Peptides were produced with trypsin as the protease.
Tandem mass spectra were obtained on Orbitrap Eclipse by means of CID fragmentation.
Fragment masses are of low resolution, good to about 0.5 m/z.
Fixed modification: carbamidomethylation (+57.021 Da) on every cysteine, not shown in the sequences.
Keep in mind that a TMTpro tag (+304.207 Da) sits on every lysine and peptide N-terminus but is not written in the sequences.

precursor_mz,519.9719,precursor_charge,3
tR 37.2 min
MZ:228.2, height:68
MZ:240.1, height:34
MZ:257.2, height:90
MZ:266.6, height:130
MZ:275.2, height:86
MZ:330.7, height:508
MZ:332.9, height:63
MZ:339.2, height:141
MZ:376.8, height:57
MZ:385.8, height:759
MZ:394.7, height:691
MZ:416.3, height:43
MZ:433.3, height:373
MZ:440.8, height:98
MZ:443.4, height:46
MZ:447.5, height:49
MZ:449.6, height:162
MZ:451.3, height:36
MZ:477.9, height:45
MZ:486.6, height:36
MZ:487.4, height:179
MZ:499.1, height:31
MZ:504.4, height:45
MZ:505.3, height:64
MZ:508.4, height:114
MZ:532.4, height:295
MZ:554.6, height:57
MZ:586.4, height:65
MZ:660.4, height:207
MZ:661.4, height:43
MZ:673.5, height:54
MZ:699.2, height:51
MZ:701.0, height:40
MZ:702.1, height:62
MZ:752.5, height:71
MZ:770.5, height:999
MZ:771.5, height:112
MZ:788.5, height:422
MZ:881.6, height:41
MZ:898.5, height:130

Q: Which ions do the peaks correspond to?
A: {"y(7)": 770.5, "y(7)²⁺": 385.8, "b(4)²⁺": 394.7, "b(3)²⁺": 330.7, "b(4)": 788.5, "b(1)": 433.3, "b(2)": 532.4, "b(3)": 660.4, "y(4)": 487.4, "y(8)²⁺": 449.6, "y(8)": 898.5, "y(8)-H2O²⁺": 440.8, "y(7)-H2O": 752.5, "y(5)": 586.4, "y(7)-H2O²⁺": 376.8, "y(6)": 673.5, "b(5)²⁺": 443.4, "a(2)": 504.4, "b(6)-H2O²⁺": 477.9, "b(3) iso1": 661.4, "y(3)": 416.3}

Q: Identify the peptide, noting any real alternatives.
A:
#1 QVQQPSVAQLR (confident)